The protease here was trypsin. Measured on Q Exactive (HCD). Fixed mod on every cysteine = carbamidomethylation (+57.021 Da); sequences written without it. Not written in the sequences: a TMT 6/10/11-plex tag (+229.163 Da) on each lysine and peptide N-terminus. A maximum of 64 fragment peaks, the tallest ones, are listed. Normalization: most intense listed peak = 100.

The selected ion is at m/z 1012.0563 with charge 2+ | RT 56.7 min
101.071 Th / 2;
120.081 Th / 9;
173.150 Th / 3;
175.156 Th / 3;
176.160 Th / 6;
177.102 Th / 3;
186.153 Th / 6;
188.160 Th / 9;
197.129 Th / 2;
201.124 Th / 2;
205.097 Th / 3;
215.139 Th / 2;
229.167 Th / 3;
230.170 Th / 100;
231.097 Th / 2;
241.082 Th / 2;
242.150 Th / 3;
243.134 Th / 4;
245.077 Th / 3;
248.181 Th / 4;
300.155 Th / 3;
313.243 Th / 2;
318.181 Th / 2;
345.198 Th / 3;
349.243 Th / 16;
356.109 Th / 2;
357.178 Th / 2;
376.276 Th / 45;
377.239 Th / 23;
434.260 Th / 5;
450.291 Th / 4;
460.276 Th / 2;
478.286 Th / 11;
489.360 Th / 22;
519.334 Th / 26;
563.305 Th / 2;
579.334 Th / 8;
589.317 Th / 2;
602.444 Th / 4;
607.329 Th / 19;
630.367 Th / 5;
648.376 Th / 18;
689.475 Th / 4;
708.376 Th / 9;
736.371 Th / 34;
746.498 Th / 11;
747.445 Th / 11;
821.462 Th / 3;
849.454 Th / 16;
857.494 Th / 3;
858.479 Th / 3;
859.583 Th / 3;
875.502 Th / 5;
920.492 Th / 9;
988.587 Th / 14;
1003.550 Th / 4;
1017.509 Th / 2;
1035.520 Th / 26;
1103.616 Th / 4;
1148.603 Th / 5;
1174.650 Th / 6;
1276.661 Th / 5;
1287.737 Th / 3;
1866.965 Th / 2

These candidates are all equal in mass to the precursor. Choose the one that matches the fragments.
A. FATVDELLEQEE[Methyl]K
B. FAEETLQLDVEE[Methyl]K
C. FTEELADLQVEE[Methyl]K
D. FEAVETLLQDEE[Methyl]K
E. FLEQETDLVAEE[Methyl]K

Answer: C
b and y ions matched in the spectrum: 4 for A, 8 for B, 18 for C, 4 for D and 5 for E.

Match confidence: strong, 90%
Matched peaks: 101.071 immonium Q | 120.081 immonium F | 215.139 internal-EL-28 | 230.170 cleaved tag | 231.097 internal-TE | 242.150 internal-LQ | 243.134 internal-EL | 300.155 internal-LAD | 349.243 a1 | 357.178 internal-DLQ | 376.276 y1 | 377.239 b1 | 450.291 a2 | 460.276 b2-18 | 478.286 b2 | 519.334 y2 | 579.334 a3 | 589.317 b3-18 | 607.329 b3 | 630.367 y3-18 | 648.376 y3 | 708.376 a4 | 736.371 b4 | 747.445 y4 | 821.462 a5 | 849.454 b5 | 857.494 y5-18 | 858.479 y5-17 | 875.502 y5 | 920.492 b6 | 988.587 y6 | 1017.509 b7-18 | 1035.520 b7 | 1103.616 y7 | 1148.603 b8 | 1174.650 y8 | 1276.661 b9 | 1287.737 y9